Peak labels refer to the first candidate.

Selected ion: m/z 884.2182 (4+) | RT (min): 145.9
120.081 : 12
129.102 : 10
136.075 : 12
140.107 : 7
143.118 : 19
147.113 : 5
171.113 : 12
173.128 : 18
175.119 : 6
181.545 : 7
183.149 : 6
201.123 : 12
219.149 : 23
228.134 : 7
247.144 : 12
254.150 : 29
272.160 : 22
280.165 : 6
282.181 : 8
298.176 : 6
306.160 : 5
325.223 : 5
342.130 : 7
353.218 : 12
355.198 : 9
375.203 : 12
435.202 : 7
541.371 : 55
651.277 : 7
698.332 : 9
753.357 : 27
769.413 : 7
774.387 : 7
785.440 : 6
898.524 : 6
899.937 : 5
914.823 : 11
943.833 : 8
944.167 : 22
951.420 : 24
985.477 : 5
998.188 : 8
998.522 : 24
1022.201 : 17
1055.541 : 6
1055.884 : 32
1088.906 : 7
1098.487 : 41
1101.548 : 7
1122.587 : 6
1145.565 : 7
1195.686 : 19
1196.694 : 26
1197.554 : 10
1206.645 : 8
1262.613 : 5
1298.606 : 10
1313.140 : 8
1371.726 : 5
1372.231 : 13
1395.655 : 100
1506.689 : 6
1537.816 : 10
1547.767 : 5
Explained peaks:
147.11  y1
541.37  y4
785.44  y6
898.52  y7
1195.69  y10
171.11  b2
272.16  b3
129.10  y1-H2O
254.15  b3-H2O
353.22  b4-H2O
143.12  a2
280.17  internal-SPL-H2O
298.18  internal-SPL
342.13  internal-PED
355.20  internal-KPE
136.08  Imm-Y
1196.69  y10 M+1
Proposed peptides: {"GITVTAYSPLGSPDRPWAKPEDPSLLEDPK[+56.0262]IK": "uncertain"}

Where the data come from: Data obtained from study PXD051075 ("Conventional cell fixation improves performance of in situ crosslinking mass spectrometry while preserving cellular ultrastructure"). The study's record names Escherichia coli and Homo sapiens. The sample: strain: A549; material: cells; treatment: no fixation; dose: 1 mM labeling reagent; time: 30 min labeling; medium: Ham's F-12K with 10% FBS. Proteolysis was carried out with trypsin. Instrument: Orbitrap Eclipse (fragmentation by HCD).